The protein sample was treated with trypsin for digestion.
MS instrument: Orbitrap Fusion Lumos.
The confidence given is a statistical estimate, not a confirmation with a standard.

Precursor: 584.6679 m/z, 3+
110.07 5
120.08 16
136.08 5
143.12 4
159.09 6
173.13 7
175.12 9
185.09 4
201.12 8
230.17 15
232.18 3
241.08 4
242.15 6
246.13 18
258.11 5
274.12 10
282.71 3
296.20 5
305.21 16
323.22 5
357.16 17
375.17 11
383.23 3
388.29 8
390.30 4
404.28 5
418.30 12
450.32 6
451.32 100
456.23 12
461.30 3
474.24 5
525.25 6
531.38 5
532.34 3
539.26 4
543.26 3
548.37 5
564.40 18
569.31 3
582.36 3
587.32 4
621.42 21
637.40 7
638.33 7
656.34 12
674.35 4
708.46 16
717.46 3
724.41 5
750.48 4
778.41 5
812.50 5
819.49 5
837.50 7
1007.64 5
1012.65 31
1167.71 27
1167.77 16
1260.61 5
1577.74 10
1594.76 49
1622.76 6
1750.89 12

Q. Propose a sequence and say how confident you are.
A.
  C[Carbamidomethyl]LTVLSLQESGLK[TMTpro] (99%)

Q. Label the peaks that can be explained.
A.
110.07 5 unknown
120.08 16 unknown
136.08 5 unknown
143.12 4 unknown
159.09 6 unknown
173.13 7 internal-TV-CO
175.12 9 unknown
185.09 4 unknown
201.12 8 internal-TV
230.17 15 unknown
232.18 3 unknown
241.08 4 unknown
242.15 6 internal-LQ
246.13 18 a2
258.11 5 internal-QE
274.12 10 b2
282.71 3 y2^2+
296.20 5 unknown
305.21 16 intact tag
323.22 5 unknown
357.16 17 b3-H2O
375.17 11 b3
383.23 3 unknown
388.29 8 unknown
390.30 4 unknown
404.28 5 unknown
418.30 12 unknown
450.32 6 unknown
451.32 100 y1
456.23 12 b4-H2O
461.30 3 unknown
474.24 5 b4
525.25 6 unknown
531.38 5 unknown
532.34 3 unknown
539.26 4 unknown
543.26 3 unknown
548.37 5 unknown
564.40 18 y2
569.31 3 b5-H2O
582.36 3 unknown
587.32 4 b5
621.42 21 y3
637.40 7 unknown
638.33 7 unknown
656.34 12 b6-H2O
674.35 4 b6
708.46 16 y4
717.46 3 unknown
724.41 5 unknown
750.48 4 unknown
778.41 5 unknown
812.50 5 unknown
819.49 5 y5-H2O
837.50 7 y5
1007.64 5 unknown
1012.65 31 unknown
1167.71 27 unknown
1167.77 16 unknown
1260.61 5 unknown
1577.74 10 unknown
1594.76 49 unknown
1622.76 6 unknown
1750.89 12 unknown

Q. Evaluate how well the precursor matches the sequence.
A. We calculate m/z 584.6681, so the error is -0.3 ppm.

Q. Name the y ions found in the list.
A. y1, y2, y3, y4 and y5.